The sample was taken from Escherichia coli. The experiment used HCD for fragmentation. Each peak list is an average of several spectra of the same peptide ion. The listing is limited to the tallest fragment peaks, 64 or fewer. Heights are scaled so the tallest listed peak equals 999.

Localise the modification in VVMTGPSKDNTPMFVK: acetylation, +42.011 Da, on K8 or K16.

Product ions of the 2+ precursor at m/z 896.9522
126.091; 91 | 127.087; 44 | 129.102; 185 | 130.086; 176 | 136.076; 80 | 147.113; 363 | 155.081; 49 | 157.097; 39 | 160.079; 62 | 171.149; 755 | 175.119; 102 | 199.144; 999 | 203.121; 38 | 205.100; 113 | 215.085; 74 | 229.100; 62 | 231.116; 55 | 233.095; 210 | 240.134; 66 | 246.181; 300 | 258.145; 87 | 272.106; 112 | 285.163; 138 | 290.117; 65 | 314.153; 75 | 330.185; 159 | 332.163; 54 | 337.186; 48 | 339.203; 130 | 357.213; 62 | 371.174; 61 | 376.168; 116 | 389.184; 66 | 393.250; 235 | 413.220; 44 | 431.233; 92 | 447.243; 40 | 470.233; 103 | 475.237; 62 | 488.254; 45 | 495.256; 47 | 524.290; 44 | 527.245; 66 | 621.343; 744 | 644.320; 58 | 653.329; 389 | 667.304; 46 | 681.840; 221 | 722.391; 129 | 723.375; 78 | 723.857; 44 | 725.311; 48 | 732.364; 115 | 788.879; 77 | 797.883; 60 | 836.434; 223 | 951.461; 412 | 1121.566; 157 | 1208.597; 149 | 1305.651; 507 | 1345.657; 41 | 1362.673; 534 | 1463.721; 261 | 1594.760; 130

Site: K8. Peptide: VVMTGPSK[Acetyl]DNTPMFVK. K8 accounts for y1+ at 147.113, y5+ at 621.343 and y8+ at 951.461, which K16 cannot do.

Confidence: 99%
Marked peaks: 199.144 -> b2+, 171.149 -> a2+, 621.343 -> y5+, 1362.673 -> y12+, 1305.651 -> y11+, 951.461 -> y8+, 653.329 -> y11++, 147.113 -> y1+, 246.181 -> y2+, 1463.721 -> y13+, 393.250 -> y3+, 836.434 -> y7+, 681.840 -> y12++, 233.095 -> int MT, 129.102 -> y1-H2O+, 130.086 -> y1-NH3+, 330.185 -> b3+, 1121.566 -> y9+, 1208.597 -> y10+, 1594.760 -> y14+, 722.391 -> y6+, 376.168 -> int PMF, 732.364 -> y13++, 205.100 -> int MT-CO, 272.106 -> int MTG-H2O, 431.233 -> b4+, 126.091 -> K(ac)-NH3 immonium, 258.145 -> int SK[Acetyl], 788.879 -> y14-H2O++, 314.153 -> int VMT-H2O, 215.085 -> int MT-H2O, 240.134 -> int SK[Acetyl]-H2O, 389.184 -> int VMTG, 290.117 -> int MTG, 229.100 -> int PM, 475.237 -> int PMFV, 797.883 -> y14++, 644.320 -> y11-H2O++, 231.116 -> int VM, 332.163 -> int VMT, 155.081 -> int GP, 488.254 -> b5+, 723.857 -> y13-NH3++, 524.290 -> y4+, 127.087 -> int GP-CO, 413.220 -> b4-H2O+, 1345.657 -> y12-NH3+, 203.121 -> int VM-CO